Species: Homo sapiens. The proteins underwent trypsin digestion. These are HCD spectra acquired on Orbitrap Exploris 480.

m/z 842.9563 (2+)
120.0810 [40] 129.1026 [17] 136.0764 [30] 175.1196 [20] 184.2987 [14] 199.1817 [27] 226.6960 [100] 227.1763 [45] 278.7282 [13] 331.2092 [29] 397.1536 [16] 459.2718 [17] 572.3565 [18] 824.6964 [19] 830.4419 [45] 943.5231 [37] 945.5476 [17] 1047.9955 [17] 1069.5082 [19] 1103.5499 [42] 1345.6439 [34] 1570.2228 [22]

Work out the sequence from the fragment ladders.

At charge 2+, a precursor m/z of 842.9563 gives a neutral mass of 1683.898 Da.

The y ions, taken from the C-terminus, build up from water plus a proton (19.018):
y1 175.1196: +156.1018 = R
y ion 331.2092: +156.0896 = perhaps R, or G + V (order unknown)
y ion 459.2718: +128.0626 = Q
y ion 572.3565: +113.0847 = L/I
y ion 830.4419: +258.0854 = perhaps E + E
y ion 943.5231: +113.0812 = L/I
y ion 1103.5499: +160.0268 = C(+57.02)
y ion 1345.6439: +242.0940 = perhaps N + Q (order unknown)
Beyond the last y ion, up to the whole peptide (MH+): 339.26 = an unassigned stretch

From these steps alone: {339.26}{242.0940}C(+57.02)L{258.0854}LQ{156.0896}R. Read L as L or I.

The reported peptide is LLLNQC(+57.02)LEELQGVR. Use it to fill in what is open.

- LLL: calculated 339.252, observed 339.26
- NQ: calculated 242.102, observed 242.0940
- EE: calculated 258.085, observed 258.0854
- GV: calculated 156.090, observed 156.0896
Its calculated mass is 1683.898 Da, and the precursor gives 1683.898.

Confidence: almost certain
Ion assignments: 830.44 is y7, 227.18 is b2, 1103.55 is y9, 943.52 is y8, 1345.64 is y11, 331.21 is y3, 199.18 is a2, 175.12 is y1, 572.36 is y5, 459.27 is y4